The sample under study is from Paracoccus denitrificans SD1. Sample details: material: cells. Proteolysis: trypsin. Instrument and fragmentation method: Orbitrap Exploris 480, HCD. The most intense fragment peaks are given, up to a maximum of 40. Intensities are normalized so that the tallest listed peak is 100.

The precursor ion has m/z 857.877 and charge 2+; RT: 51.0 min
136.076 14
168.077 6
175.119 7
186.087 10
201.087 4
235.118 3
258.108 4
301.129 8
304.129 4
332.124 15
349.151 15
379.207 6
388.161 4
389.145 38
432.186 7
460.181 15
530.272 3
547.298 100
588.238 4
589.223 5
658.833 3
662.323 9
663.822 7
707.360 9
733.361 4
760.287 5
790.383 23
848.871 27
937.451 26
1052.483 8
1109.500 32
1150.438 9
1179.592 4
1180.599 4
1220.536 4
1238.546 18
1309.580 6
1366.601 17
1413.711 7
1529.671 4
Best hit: QGYGAEGDFGADPAGFR
ID confidence: 99%
Mods: none
Formula: C75H103N21O26
Calculated mass: 1713.7383 Da
Matched intensity: 88%
Backbone bonds with an ion: 13 of 16
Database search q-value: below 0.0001
Neutral mass: 1713.739 Da
Order not fixed by the main ion series: Q1-G2, P13-A14, G15-F16
Assignments: {"136.076": "Y immonium", "168.077": "b(2)-H2O+", "175.119": "y(1)+", "186.087": "b(2)+", "201.087": "AE internal", "258.108": "GAE internal", "332.124": "b(3)-NH3+", "349.151": "b(3)+", "379.207": "y(3)+", "388.161": "b(4)-H2O+", "389.145": "b(4)-NH3+", "460.181": "b(5)-NH3+", "530.272": "y(5)-NH3+", "547.298": "y(5)+", "588.238": "b(6)-H2O+", "589.223": "b(6)-NH3+", "662.323": "y(6)+", "733.361": "y(7)+", "760.287": "b(8)-H2O+", "790.383": "y(8)+", "848.871": "parent-H2O++", "937.451": "y(9)+", "1052.483": "y(10)+", "1109.500": "y(11)+", "1150.438": "b(12)-H2O+", "1220.536": "y(12)-H2O+", "1238.546": "y(12)+", "1309.580": "y(13)+", "1366.601": "y(14)+", "1529.671": "y(15)+"}